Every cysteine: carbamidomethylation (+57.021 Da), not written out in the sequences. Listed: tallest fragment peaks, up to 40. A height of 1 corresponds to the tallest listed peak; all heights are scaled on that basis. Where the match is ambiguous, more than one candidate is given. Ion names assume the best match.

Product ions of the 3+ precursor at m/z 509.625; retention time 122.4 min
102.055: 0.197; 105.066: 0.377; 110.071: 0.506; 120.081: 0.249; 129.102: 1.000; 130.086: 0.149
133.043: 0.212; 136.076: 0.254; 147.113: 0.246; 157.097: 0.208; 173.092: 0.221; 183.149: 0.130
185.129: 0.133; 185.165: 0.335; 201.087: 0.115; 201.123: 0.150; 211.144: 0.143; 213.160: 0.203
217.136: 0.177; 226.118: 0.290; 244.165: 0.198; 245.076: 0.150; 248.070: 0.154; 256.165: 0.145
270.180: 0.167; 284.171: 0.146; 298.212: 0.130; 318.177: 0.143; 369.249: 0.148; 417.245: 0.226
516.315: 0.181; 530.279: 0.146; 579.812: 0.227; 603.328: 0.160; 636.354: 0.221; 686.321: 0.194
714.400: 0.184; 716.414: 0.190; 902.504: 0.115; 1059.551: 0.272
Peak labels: 102.06 immonium E, 129.10 a2, 130.09 y1-NH3, 133.04 immonium C(cam), 147.11 y1, 157.10 b2, 244.17 y2, 256.17 b3, 270.18 GVL internal, 369.25 b4, 530.28 y9++, 579.81 y10++, 603.33 y5, 636.35 y11++, 714.40 y13++, 716.41 y6, 1059.55 y9
First choice: VGVLVDEVICKAPK
Confidence in the match: confident, 99%
Competing matches: none
Molecular formula: C68H119N17O20S | Calculated mass: 1525.8538 Da | Matched intensity: 46% | Backbone bonds with an ion: 9 of 13 | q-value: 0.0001 | Protein match: SLIT and NTRK-like protein 5 (SLITRK5, O94991) | Residues: 583-596 | Species: Homo sapiens

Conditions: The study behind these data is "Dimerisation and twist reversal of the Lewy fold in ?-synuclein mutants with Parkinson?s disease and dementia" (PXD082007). Sample: Homo sapiens. Experimental condition: material: brain; extract: sarkosyl-insoluble fraction; method: label-free LC-MS/MS, Q Exactive Plus. Proteins were digested with trypsin. Peptide fragmentation: HCD.